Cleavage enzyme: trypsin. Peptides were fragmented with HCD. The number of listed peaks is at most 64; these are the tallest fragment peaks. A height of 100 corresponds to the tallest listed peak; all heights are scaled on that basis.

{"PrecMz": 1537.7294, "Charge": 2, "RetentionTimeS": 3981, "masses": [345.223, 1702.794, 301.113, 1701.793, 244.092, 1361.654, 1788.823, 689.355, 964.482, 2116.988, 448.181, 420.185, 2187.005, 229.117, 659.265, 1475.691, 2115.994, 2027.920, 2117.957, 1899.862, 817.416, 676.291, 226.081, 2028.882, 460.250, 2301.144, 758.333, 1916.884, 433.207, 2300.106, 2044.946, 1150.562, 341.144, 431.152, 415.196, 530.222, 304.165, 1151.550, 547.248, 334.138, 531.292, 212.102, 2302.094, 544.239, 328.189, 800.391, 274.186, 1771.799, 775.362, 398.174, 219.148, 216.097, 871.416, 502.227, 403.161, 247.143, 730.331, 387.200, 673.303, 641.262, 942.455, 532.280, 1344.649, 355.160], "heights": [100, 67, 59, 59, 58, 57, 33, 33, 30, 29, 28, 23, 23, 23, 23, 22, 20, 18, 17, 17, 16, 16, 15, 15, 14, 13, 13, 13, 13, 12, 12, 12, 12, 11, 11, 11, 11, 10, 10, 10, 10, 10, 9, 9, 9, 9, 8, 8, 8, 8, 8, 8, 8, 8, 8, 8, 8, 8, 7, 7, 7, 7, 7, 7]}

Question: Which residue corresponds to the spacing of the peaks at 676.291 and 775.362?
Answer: The two peaks differ by 99.071; this matches valine (V), residue mass 99.068.

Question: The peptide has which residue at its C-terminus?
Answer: Arginine (R).

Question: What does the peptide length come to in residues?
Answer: 28 residues long.

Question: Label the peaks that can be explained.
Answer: y2 +VR 274.186, y3 +A 345.223, y4 +D 460.250, y5 +A 531.292, y7 +GT 689.355, y8 +Q 817.416, y9 +F 964.482, y10 +W 1150.562, y12 +PN 1361.654, y13 +N 1475.691, y15 +PE 1701.793, y16 +S 1788.823, y17 +Q 1916.884, y18 +Q 2044.946, y19 +A 2115.994, y20 +A 2187.005, y21 +L 2300.106, b2 +NE 244.092, b3 +G 301.113, b4 +F 448.181, b5 +V 547.248, b6 +E 676.291, b7 +V 775.362, y8-NH3 800.391, y16-NH3 1771.799, y17-NH3 1899.862, y18-NH3 2027.920, b2-H2O 226.081, b4-NH3 431.152, b5-NH3 530.222, b6-NH3 659.265, b7-NH3 758.333, b8-NH3 871.416, b9-NH3 942.455, a2 216.097, a4 420.185, int NP 212.102, int FV-CO 219.148, int VE 229.117, int FV 247.143, int GFV 304.165, int EGF 334.138, int PEN 341.144, int EGFV 433.207, int PNWFQ 673.303, int PNWFQG 730.331, y15 isotope 1702.794, y19 isotope 2116.988

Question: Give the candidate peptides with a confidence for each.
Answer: NEGFVEVLAAQQSPENPNWFQGTADAVR
Estimated probability: 0.99

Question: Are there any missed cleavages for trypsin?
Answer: No site was missed.

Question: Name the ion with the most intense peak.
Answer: Assignment for m/z 345.223: y3, i.e. the last 3 residues (AVR), charge 1+.